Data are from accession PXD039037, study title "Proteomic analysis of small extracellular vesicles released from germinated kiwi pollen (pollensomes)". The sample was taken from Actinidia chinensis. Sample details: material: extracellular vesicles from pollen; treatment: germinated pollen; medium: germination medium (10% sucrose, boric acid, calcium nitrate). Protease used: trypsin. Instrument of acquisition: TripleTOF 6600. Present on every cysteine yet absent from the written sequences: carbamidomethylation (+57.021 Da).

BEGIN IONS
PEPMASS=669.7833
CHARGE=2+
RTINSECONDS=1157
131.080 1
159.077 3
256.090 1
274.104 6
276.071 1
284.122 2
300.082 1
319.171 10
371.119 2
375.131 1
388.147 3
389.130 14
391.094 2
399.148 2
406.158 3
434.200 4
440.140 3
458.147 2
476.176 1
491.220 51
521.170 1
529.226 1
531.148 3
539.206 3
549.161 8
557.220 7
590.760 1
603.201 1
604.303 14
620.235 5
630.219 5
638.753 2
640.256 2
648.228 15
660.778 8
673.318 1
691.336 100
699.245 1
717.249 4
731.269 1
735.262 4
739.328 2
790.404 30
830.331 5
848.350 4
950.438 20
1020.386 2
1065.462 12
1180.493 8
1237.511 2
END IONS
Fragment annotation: 319.171 (y3 +GSR) | 434.200 (y4 +D) | 491.220 (y5 +G) | 604.303 (y6 +I) | 691.336 (y7 +S) | 790.404 (y8 +V) | 950.438 (y9 +C) | 1065.462 (y10 +D) | 1180.493 (y11 +D) | 1237.511 (y12 +G) | 159.077 (b2 +TG) | 274.104 (b3 +D) | 389.130 (b4 +D) | 549.161 (b5 +C) | 648.228 (b6 +V) | 735.262 (b7 +S) | 848.350 (b8 +I) | 1020.386 (b10 +GD) | 673.318 (y7-H2O) | 256.090 (b3-H2O) | 371.119 (b4-H2O) | 531.148 (b5-H2O) | 630.219 (b6-H2O) | 717.249 (b7-H2O) | 830.331 (b8-H2O) | 131.080 (a2) | 521.170 (a5) | 620.235 (a6) | 660.778 (precursor-H2O^2+) | 375.131 (internal DCV) | 391.094 (internal DDC)
Best match: TGDDCVSIGDGSR
Chance of being right: 99%
PTMs: only the fixed ones
Elemental formula: C50H83N17O24S
Calculated mass: 1337.5518 Da
Explained intensity: 90%
Cleavages seen: 10 of 12